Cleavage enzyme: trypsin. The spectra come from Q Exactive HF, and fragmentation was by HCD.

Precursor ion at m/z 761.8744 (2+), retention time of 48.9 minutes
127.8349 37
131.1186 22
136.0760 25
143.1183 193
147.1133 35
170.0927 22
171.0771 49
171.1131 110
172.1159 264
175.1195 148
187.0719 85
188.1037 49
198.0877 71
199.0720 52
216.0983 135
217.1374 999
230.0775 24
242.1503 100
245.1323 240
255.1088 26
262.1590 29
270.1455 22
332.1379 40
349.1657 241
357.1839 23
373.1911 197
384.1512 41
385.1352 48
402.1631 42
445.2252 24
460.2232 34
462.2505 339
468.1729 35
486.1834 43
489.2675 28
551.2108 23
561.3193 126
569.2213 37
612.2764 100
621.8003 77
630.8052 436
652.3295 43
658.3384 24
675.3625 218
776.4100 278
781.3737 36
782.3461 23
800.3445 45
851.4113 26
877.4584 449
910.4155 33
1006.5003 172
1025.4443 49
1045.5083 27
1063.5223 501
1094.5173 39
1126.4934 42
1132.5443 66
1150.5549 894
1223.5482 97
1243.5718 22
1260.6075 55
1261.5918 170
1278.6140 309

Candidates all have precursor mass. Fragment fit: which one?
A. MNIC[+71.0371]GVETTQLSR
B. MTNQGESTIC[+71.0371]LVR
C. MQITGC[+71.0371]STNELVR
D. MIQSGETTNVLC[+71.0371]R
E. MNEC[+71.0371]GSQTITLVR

The answer is MIQSGETTNVLC[+71.0371]R, option D. Match counts for b and y ions: 2 for A, 2 for B, 3 for C, 14 for D and 1 for E.

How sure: 90%
Interpreted peaks: 175.1195 [y(1)]; 187.0719 [internal GE]; 188.1037 [internal QS-CO]; 198.0877 [internal QS-H2O]; 216.0983 [internal QS]; 217.1374 [a(2)]; 242.1503 [internal IQ]; 245.1323 [b(2)]; 332.1379 [y(2)-NH3]; 349.1657 [y(2)]; 373.1911 [b(3)]; 402.1631 [internal QSGE]; 445.2252 [y(3)-NH3]; 460.2232 [b(4)]; 462.2505 [y(3)]; 561.3193 [y(4)]; 630.8052 [y(11)-H2O++]; 658.3384 [y(5)-NH3]; 675.3625 [y(5)]; 776.4100 [y(6)]; 877.4584 [y(7)]; 1006.5003 [y(8)]; 1045.5083 [y(9)-H2O]; 1063.5223 [y(9)]; 1132.5443 [y(10)-H2O]; 1150.5549 [y(10)]; 1260.6075 [y(11)-H2O]; 1261.5918 [y(11)-NH3]; 1278.6140 [y(11)]